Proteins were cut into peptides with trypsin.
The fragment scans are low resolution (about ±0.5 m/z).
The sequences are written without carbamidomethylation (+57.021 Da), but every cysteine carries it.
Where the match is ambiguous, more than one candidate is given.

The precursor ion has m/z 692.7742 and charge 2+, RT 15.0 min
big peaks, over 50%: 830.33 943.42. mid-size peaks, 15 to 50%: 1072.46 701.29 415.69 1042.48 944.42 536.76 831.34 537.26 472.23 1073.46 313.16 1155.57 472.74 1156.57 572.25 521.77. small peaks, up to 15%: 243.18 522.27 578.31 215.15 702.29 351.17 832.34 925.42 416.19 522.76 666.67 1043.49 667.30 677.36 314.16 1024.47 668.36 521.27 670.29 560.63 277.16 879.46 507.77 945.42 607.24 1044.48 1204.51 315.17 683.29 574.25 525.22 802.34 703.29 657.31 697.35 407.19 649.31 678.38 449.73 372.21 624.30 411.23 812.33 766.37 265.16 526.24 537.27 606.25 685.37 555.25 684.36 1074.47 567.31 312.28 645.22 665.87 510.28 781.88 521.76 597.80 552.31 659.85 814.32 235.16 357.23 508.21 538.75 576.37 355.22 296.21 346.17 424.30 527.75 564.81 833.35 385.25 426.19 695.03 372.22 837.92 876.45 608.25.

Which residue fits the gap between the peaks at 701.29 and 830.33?
Gap 129.04: glutamate (E), residue mass 129.04.

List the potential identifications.
1. HSMSEEELEMY [strong]

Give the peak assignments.
b7+ = 830.33 | b8+ = 943.42 | b9+ = 1072.46 | b6+ = 701.29 | b7++ = 415.69 | b8+ iso1 = 944.42 | b9++ = 536.76 | b7+ iso1 = 831.34 | b8++ = 472.23 | b9+ iso1 = 1073.46 | y2+ = 313.16 | b5+ = 572.25 | b6+ iso1 = 702.29 | b6++ = 351.17 | b8-H2O+ = 925.42 | b6-H2O+ = 683.29 | a7+ = 802.34 | b7-H2O+ = 812.33 | y4-H2O+ = 537.27 | y4+ = 555.25

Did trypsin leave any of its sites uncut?
No missed sites.

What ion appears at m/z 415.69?
Peak at m/z 415.69, assigned b7++: the first 7 residues (HSMSEEE), charge 2+.

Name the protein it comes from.
Probable mannosyltransferase KTR4 (KTR4, P38131), residues 454 to 464.